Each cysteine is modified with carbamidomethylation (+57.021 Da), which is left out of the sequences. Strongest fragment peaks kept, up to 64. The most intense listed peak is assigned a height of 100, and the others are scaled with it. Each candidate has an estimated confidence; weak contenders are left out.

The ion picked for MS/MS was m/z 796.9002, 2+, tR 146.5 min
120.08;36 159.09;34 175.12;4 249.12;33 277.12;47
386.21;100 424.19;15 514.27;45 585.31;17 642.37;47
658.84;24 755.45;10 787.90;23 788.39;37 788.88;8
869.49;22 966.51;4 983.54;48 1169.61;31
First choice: EFFWNNIKQPNR (99%)
Elemental formula: C74H105N21O19; Calculated monoisotopic mass: 1591.7896 Da; Precursor error: -2.3 ppm; Share of listed intensity explained: 99%; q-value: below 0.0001; Protein: serine-type D-Ala-D-Ala carboxypeptidase (dacA, Q88DM2); Protein positions: 201-212
Fragment assignments:
| m/z | ion |
|---|---|
| 386.21 | y3 |
| 983.54 | y8 |
| 642.37 | y5 |
| 277.12 | b2 |
| 514.27 | y4 |
| 788.39 | precursor-NH3++ |
| 120.08 | imm(F) |
| 159.09 | imm(W) |
| 249.12 | a2 |
| 1169.61 | y9 |
| 658.84 | y10++ |
| 787.90 | precursor-H2O++ |
| 869.49 | y7 |
| 585.31 | y9++ |
| 424.19 | b3 |
| 755.45 | y6 |
| 966.51 | y8-NH3 |
| 175.12 | y1 |

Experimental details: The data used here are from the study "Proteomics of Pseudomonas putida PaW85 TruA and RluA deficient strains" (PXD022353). Sample: Pseudomonas putida KT2440. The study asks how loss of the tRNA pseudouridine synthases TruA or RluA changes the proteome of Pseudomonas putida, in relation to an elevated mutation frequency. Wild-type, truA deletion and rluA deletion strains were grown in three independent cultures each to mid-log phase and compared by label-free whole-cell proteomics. Recorded for this sample: strain: PaW85 (KT2440 isogenic); material: whole cells; genotype: rluA deletion; medium: M9 glucose + casamino acids; time: mid-log phase. Digestion was done with trypsin. These spectra were measured on LTQ Orbitrap XL.